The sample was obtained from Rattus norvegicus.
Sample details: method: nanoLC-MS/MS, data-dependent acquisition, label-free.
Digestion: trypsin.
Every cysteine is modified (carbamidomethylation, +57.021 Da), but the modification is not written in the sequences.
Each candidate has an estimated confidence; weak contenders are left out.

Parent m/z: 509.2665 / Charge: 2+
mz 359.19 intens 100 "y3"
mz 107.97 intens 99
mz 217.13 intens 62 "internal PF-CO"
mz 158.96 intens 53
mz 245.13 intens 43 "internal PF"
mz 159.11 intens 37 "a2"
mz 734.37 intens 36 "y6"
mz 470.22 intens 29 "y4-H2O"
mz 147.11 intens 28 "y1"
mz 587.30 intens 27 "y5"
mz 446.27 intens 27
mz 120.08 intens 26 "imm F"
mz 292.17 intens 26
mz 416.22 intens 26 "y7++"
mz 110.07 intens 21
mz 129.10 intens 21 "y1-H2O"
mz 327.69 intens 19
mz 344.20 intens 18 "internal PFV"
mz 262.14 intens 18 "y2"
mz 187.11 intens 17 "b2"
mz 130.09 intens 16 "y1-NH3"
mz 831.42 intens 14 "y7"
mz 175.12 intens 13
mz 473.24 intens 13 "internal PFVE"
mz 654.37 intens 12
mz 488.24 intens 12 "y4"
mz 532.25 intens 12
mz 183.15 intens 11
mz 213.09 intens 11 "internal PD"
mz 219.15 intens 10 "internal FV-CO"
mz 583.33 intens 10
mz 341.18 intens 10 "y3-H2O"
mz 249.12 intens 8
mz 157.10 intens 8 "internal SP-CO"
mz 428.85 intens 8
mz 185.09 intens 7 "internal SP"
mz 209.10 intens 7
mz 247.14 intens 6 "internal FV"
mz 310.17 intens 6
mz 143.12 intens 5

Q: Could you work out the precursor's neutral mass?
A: Applying (m/z − 1.00728) × 2 yields 1016.518 Da.

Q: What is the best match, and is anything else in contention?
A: VSPFVEPDK (prob. 0.99)

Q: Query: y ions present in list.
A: y1, y2, y3, y4, y5, y6 and y7.

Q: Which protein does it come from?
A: isopentenyl-diphosphate Delta-isomerase (LOC134484812, A0ABK0LDG6), residues 215 to 223; number of other genes with the same peptide: 6.

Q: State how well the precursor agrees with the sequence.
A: The m/z calculates to 509.2662, so the error is +0.6 ppm.

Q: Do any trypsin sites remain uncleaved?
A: Zero.